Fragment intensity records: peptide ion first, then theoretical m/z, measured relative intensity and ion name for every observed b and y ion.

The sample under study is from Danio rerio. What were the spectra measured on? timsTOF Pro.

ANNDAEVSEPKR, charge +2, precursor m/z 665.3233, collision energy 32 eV
300.1302 : 5815 (b3) / 303.2139 : 5205 (y2) / 400.2667 : 5000 (y3) / 415.1572 : 3469 (b4) / 486.1943 : 10000 (b5)
529.3093 : 1021 (y4) / 615.2369 : 4795 (b6) / 616.3413 : 1021 (y5) / 714.3053 : 4185 (b7) / 715.4097 : 6836 (y6)
844.4523 : 1327 (y7) / 915.4894 : 3572 (y8) / 930.3799 : 919 (b9) / 1030.5164 : 1224 (y9) / 1144.5593 : 4695 (y10)

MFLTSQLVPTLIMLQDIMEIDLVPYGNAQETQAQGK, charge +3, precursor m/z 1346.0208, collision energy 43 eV
332.1928 : 5825 (y3) / 392.2002 : 5444 (b3) / 403.2299 : 1898 (y4) / 493.2479 : 10000 (b4) / 580.2800 : 2152 (b5)
632.3362 : 3796 (y6) / 696.3311 : 4683 (y13(2+)) / 745.8654 : 7847 (y14(2+)) / 802.4073 : 3291 (y15(2+)) / 821.4226 : 1140 (b7)
920.4910 : 5947 (b8) / 960.4745 : 1140 (y9) / 1046.5044 : 8735 (y19(2+)) / 1118.5914 : 7471 (b10) / 1224.5892 : 4810 (y22(2+))
1281.1312 : 3545 (y23(2+)) / 1346.6515 : 5571 (y24(2+)) / 1391.6550 : 1393 (y13) / 1558.7858 : 1140 (y28(2+))

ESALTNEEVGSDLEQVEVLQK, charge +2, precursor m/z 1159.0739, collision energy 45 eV
275.1714 : 4229 (y2) / 288.1190 : 3960 (b3) / 388.2554 : 10000 (y3) / 401.2031 : 2483 (b4) / 487.3239 : 4563 (y4)
502.2508 : 1544 (b5) / 616.2937 : 2483 (b6) / 616.3665 : 2954 (y5) / 715.4349 : 2013 (y6) / 745.3363 : 1812 (b7)
843.4935 : 4094 (y7) / 874.3788 : 2147 (b8) / 972.5360 : 1343 (y8) / 973.4473 : 1677 (b9) / 1030.4688 : 1744 (b10)
1085.6201 : 806 (y9) / 1117.5007 : 2820 (b11) / 1232.5277 : 806 (b12) / 1287.6791 : 739 (y11) / 1344.7006 : 1208 (y12)
1443.7689 : 1343 (y13)

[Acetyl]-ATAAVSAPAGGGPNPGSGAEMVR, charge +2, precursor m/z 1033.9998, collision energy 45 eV
215.1026 : 1812 (b2) / 274.1874 : 2214 (y2) / 286.1397 : 9600 (b3) / 357.1768 : 10000 (b4) / 405.2278 : 1410 (y3)
456.2453 : 8857 (b5) / 534.2704 : 3088 (y4) / 543.2773 : 5703 (b6) / 614.3144 : 4026 (b7) / 662.3290 : 1744 (y6)
711.3672 : 2954 (b8) / 749.3610 : 1611 (y7) / 782.4043 : 2551 (b9) / 806.3825 : 2551 (y8) / 903.4353 : 3289 (y9)
1114.5310 : 2281 (y11) / 1171.5525 : 671 (y12) / 1285.5953 : 1343 (y14) / 1453.6852 : 1544 (y16)

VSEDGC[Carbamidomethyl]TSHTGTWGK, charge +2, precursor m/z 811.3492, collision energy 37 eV
204.1343 : 1364 (y2) / 316.1503 : 4546 (b3) / 390.2136 : 7729 (y3) / 431.1772 : 4243 (b4) / 488.1987 : 3484 (b5)
491.2613 : 2878 (y4) / 548.2827 : 10000 (y5) / 648.2294 : 9092 (b6) / 649.3304 : 5151 (y6) / 749.2770 : 3635 (b7)
786.3893 : 8789 (y7) / 836.3091 : 4697 (b8) / 873.4213 : 5908 (y8) / 973.3680 : 3484 (b9) / 974.4690 : 1666 (y9)
1074.4156 : 7881 (b10) / 1134.4996 : 1364 (y10) / 1191.5211 : 3484 (y11) / 1232.4849 : 1666 (b12) / 1418.5641 : 2878 (b13)
1435.5907 : 2878 (y13)

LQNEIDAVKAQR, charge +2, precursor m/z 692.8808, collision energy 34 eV
242.1499 : 1515 (b2) / 303.1775 : 2830 (y2) / 356.1928 : 5801 (b3) / 374.2146 : 8027 (y3) / 485.2354 : 10000 (b4)
502.3096 : 5884 (y4) / 598.3195 : 3372 (b5) / 601.3780 : 4114 (y5) / 672.4152 : 8369 (y6) / 713.3464 : 3286 (b6)
784.3835 : 1200 (b7) / 787.4421 : 7744 (y7) / 883.4520 : 1771 (b8) / 900.5261 : 8257 (y8) / 1011.5469 : 1315 (b9)
1029.5687 : 1229 (y9) / 1082.5841 : 1515 (b10) / 1143.6117 : 5542 (y10) / 1271.6703 : 1057 (y11)

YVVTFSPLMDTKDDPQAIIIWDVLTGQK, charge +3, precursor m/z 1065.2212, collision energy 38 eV
433.2405 : 10000 (y4) / 463.2551 : 5537 (b4) / 546.3246 : 5386 (y5) / 610.3235 : 8613 (b5) / 645.3930 : 7998 (y6)
678.8979 : 1692 (y12(2+)) / 697.3555 : 3999 (b6) / 760.4199 : 1692 (y7) / 946.4993 : 3538 (y8) / 1011.4980 : 9844 (b18(2+))
1059.5834 : 5845 (y9) / 1068.0400 : 4307 (b19(2+)) / 1172.6674 : 5078 (y10) / 1249.1539 : 7847 (y22(2+)) / 1292.6700 : 3691 (y23(2+))
1381.2115 : 6309 (b24(2+)) / 1416.7280 : 6460 (y25(2+))

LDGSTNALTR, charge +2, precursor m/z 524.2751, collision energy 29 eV
389.2507 : 3860 (y3) / 460.2878 : 1578 (y4) / 474.2195 : 1578 (b5) / 574.3307 : 10000 (y5) / 659.2995 : 4912 (b7)
675.3784 : 4211 (y6) / 762.4105 : 5791 (y7) / 819.4319 : 7720 (y8) / 934.4589 : 6665 (y9)

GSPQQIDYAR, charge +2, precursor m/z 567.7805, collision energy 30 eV
242.1135 : 10000 (b3) / 370.1721 : 2405 (b4) / 409.2194 : 5317 (y3) / 498.2307 : 1140 (b5) / 524.2463 : 5825 (y4)
637.3304 : 2279 (y5) / 765.3890 : 7593 (y6) / 893.4476 : 4558 (y7) / 990.5003 : 1393 (y8)

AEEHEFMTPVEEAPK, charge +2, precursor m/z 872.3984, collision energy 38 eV
244.1656 : 8989 (y2) / 315.2027 : 5283 (y3) / 330.1296 : 2922 (b3) / 444.2453 : 6631 (y4) / 467.1885 : 2698 (b4)
573.2878 : 1011 (y5) / 596.2311 : 2247 (b5) / 672.3563 : 4382 (y6) / 743.2995 : 2472 (b6) / 769.4091 : 3372 (y7)
870.4567 : 10000 (y8) / 874.3400 : 1124 (b7) / 975.3876 : 1011 (b8) / 1001.4972 : 1011 (y9) / 1148.5657 : 1349 (y10)
1300.5514 : 2360 (b11) / 1414.6671 : 1011 (y12)

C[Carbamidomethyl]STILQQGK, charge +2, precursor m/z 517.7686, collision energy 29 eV
204.1343 : 3284 (y2) / 248.0699 : 3508 (b2) / 332.1928 : 5747 (y3) / 349.1176 : 671 (b3) / 460.2514 : 6865 (y4)
462.2017 : 2986 (b4) / 573.3355 : 10000 (y5) / 575.2858 : 4329 (b5) / 686.4196 : 8804 (y6) / 787.4672 : 6494 (y7)
831.4029 : 671 (b7) / 874.4993 : 2612 (y8)

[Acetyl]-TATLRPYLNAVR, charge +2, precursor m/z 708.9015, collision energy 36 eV
215.1026 : 4272 (b2) / 274.1874 : 5298 (y2) / 316.1503 : 10000 (b3) / 345.2245 : 6411 (y3) / 429.2344 : 8203 (b4)
459.2674 : 769 (y4) / 572.3515 : 2563 (y5) / 585.3355 : 4529 (b5) / 682.3882 : 3247 (b6) / 735.4148 : 2905 (y6)
832.4676 : 7690 (y7) / 845.4516 : 1794 (b7) / 958.5356 : 3076 (b8) / 1072.5786 : 6753 (b9) / 1101.6527 : 4358 (y9)
1143.6157 : 2734 (b10) / 1242.6841 : 3418 (b11)